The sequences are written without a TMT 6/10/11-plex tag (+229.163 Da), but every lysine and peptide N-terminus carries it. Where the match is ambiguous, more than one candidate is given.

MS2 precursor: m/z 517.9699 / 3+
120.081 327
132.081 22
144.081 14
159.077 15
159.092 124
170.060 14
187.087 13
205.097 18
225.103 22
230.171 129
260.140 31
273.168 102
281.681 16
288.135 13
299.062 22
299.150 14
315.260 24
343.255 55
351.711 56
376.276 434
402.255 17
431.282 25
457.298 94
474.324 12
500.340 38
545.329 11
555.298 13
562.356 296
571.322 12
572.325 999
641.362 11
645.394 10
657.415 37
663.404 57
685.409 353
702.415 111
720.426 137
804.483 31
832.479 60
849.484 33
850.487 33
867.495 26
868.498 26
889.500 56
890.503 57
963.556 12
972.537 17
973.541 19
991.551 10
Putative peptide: LNDLFGTWK (almost certain, 99%)
PTMs: only the fixed ones; Chemical formula: C68[13C]8H116N14[15N]2O18; Theoretical neutral mass: 1550.8863 Da; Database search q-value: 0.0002; Organism: Drosophila melanogaster; Residues whose order the peaks leave open: none
Fragment annotation:
120.081 327 F immonium
132.081 22 ?
144.081 14 ?
159.077 15 GT internal
159.092 124 W immonium
170.060 14 ?
187.087 13 ?
205.097 18 FG internal
225.103 22 ?
230.171 129 cleaved tag
260.140 31 TW-CO internal
273.168 102 y2-NH3^2
281.681 16 y2^2
288.135 13 TW internal
299.062 22 ?
299.150 14 ?
315.260 24 a1
343.255 55 b1
351.711 56 y4-H2O^2
376.276 434 y1
402.255 17 ?
431.282 25 ?
457.298 94 b2
474.324 12 ?
500.340 38 ?
545.329 11 y2-NH3
555.298 13 b3-NH3
562.356 296 y2
571.322 12 ?
572.325 999 b3
641.362 11 ?
645.394 10 y3-H2O
657.415 37 a4
663.404 57 y3
685.409 353 b4
702.415 111 y4-H2O
720.426 137 y4
804.483 31 a5
832.479 60 b5
849.484 33 y5-H2O
850.487 33 y5-H2O isotope
867.495 26 y5
868.498 26 y5 isotope
889.500 56 b6
890.503 57 b6 isotope
963.556 12 y6-NH3
972.537 17 b7-H2O
973.541 19 b7-H2O isotope
991.551 10 ?

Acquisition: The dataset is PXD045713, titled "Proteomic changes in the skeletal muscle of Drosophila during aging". The sample is from Drosophila melanogaster. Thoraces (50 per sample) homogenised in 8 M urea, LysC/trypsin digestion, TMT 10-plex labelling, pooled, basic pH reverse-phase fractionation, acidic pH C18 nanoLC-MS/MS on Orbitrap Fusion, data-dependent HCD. The sample: run type: fraction series; strain: w1118; material: thorax (skeletal muscle), male; mixed conditions: age 1 week and 8 weeks; fraction: 15. Proteins were cut into peptides with trypsin. Spectra were acquired by HCD fragmentation; the instrument was Orbitrap Fusion.